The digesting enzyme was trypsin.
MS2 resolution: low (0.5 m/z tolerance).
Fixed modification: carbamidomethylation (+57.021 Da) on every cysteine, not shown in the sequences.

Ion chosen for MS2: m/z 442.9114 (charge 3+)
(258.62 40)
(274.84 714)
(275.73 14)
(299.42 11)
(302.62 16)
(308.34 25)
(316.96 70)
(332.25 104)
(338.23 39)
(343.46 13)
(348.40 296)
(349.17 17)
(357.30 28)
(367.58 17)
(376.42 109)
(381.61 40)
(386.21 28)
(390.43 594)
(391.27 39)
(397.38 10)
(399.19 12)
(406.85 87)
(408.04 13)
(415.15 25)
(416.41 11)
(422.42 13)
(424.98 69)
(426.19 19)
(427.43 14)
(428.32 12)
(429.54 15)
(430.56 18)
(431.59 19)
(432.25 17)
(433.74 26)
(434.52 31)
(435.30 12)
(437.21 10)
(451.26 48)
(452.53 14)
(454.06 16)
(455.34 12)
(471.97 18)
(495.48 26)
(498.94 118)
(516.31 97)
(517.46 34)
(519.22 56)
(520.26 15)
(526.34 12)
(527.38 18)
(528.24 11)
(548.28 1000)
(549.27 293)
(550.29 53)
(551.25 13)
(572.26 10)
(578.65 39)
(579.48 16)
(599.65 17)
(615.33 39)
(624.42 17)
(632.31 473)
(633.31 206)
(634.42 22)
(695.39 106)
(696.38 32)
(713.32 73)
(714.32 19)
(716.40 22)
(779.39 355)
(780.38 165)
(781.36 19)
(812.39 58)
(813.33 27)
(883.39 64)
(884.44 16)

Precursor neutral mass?
Subtract 1.00728 from the m/z and multiply the result by 3: 1325.712 Da.

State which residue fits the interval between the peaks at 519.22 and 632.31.
Between the peaks lies a gap of 113.09, matching leucine or isoleucine (L/I), for which the residue mass is 113.08.

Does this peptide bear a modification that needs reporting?
No reportable modification.

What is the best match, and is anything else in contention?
{"KQDFIFPIYR": "99%"}

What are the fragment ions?
y4^2	274.84
y2	338.23
y5^2	348.40
b6^2	390.43
y3	451.26
b8^2	495.48
b4	519.22
b4+i	520.26
y4	548.28
y4+i	549.27
b5-NH3	615.33
b5	632.31
b5+i	633.31
y5	695.39
y5+i	696.38
b6	779.39
b6+i	780.38

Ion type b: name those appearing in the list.
b4, b5, b6 and b8.

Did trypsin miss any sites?
The number of missed sites is 1: after K1.